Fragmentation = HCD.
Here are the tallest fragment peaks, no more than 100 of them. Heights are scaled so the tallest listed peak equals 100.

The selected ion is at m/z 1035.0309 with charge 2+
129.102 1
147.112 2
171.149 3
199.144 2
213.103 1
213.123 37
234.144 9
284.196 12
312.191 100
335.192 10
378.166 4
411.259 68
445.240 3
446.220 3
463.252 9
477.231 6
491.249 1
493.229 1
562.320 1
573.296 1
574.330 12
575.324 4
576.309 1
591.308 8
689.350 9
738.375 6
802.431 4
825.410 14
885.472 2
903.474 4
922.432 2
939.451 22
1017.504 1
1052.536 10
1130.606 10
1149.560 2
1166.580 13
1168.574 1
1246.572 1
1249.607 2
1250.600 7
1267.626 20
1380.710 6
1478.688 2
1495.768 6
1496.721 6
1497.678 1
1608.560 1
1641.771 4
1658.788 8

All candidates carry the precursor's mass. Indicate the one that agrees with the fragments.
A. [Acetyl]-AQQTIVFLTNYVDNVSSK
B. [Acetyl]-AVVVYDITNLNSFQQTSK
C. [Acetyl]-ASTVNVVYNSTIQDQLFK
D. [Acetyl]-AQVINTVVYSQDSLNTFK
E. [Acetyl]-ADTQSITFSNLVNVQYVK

B, [Acetyl]-AVVVYDITNLNSFQQTSK. Matched b and y ions: 2 for A, 20 for B, 1 for C, 1 for D and 1 for E.

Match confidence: 99%
Assigned peaks:
mz,ion
147.112,y1 +K
234.144,y2 +S
335.192,y3 +T
463.252,y4 +Q
591.308,y5 +Q
738.375,y6 +F
825.410,y7 +S
939.451,y8 +N
1052.536,y9 +L
1166.580,y10 +N
1267.626,y11 +T
1380.710,y12 +I
1658.788,y14 +YD
213.123,b2 +[Acetyl]-AV
312.191,b3 +V
411.259,b4 +V
689.350,b6 +YD
802.431,b7 +I
903.474,b8 +T
1130.606,b10 +NL
129.102,y1-H2O
445.240,y4-H2O
446.220,y4-NH3
573.296,y5-H2O
922.432,y8-NH3
1149.560,y10-NH3
1249.607,y11-H2O
1250.600,y11-NH3
1641.771,y14-NH3
885.472,b8-H2O
284.196,a3
171.149,int(VV-CO)
199.144,int(VV)
378.166,int(VYD)
477.231,int(VVYD)
491.249,int(VYDI)
493.229,int(YDIT)